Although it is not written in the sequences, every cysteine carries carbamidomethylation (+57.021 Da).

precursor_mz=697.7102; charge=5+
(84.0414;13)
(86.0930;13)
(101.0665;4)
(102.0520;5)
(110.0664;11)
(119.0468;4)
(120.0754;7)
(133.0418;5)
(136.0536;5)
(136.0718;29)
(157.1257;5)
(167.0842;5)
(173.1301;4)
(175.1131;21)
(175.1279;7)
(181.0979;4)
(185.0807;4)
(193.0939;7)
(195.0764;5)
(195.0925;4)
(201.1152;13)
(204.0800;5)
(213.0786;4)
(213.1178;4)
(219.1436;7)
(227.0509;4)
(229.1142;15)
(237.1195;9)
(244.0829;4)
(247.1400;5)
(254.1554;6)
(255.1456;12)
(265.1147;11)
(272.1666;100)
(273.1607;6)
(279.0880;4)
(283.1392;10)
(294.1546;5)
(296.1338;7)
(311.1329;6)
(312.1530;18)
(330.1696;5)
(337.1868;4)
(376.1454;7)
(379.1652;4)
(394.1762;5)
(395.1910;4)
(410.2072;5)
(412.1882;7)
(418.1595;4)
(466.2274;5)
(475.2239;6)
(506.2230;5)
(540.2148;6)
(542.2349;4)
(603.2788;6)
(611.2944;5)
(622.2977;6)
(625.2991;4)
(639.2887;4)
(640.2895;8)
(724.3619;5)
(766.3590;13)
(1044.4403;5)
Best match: VETYFVALDETGHVM[+15.9949]NSGYQTCAEYDTDPR
Probability: 60%
Annotated peaks:
immonium L/I 86.0930
immonium C(cam) 133.0418
immonium Y 136.0718
b2 229.1142
y2-H2O 254.1554
y2-NH3 255.1456
y2 272.1666
internal GHV 294.1546
internal TGH 296.1338
b3-H2O 312.1530
b3 330.1696
b4-H2O 475.2239
y5 603.2788
b5-H2O 622.2977
b5 640.2895

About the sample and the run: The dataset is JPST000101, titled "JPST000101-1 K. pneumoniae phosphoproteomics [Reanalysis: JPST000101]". Sample species: Klebsiella pneumoniae. Experimental condition: extract: phosphopeptide enrichment. Digestion of the proteins employed trypsin. Recorded on TripleTOF 5600.